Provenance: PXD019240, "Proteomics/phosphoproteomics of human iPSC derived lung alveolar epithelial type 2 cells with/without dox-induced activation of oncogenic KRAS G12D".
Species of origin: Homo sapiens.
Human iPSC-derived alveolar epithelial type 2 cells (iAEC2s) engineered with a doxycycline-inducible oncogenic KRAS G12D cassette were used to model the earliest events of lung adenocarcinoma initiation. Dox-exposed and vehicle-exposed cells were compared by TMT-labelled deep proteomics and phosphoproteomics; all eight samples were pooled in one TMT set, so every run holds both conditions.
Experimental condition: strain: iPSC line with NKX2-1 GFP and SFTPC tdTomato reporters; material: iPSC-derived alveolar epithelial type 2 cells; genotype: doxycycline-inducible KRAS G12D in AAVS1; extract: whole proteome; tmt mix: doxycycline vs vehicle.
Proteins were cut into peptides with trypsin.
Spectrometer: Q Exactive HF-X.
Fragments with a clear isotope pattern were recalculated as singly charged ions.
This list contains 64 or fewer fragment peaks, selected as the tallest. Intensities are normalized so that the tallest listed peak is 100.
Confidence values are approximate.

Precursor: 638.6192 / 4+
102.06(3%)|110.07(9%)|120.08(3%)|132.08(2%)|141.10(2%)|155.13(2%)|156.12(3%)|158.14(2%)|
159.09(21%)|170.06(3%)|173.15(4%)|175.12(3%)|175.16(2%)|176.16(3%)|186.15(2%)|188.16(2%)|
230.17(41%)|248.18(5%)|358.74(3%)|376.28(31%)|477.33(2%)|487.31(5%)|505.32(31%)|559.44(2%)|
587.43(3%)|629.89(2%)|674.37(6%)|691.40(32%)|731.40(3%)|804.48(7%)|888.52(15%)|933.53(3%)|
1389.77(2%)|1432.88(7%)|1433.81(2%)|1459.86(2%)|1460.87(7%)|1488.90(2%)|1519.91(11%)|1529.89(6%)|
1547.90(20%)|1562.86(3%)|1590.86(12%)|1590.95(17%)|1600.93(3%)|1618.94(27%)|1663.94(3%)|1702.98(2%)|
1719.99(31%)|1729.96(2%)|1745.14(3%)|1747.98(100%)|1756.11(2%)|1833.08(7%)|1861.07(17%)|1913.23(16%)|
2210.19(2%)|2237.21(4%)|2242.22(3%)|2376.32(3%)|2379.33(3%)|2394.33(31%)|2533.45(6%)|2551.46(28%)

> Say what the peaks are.
102.06 is immonium E | 159.09 is immonium W | 230.17 is whole tag | 358.74 is b(2)(2+) | 376.28 is y(1) | 487.31 is y(2)-H2O | 505.32 is y(2) | 559.44 is a(1) | 587.43 is b(1) | 674.37 is y(3)-NH3 | 691.40 is y(3) | 804.48 is y(4) | 888.52 is b(4) | 933.53 is y(5) | 1432.88 is a(7) | 1460.87 is b(7) | 1519.91 is a(8) | 1529.89 is b(8)-H2O | 1547.90 is b(8) | 1590.95 is a(9) | 1600.93 is b(9)-H2O | 1618.94 is b(9) | 1663.94 is y(10) | 1719.99 is a(10) | 1729.96 is b(10)-H2O | 1747.98 is b(10) | 1833.08 is a(11) | 1861.07 is b(11) | 2551.46 is p

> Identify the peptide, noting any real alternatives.
(+229.16)-K(+229.16)EGDK(+229.16)SQSAEIWEK(+229.16) - 99%

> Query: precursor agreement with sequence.
Using the theoretical m/z of 638.6189, one obtains an error of +0.5 ppm.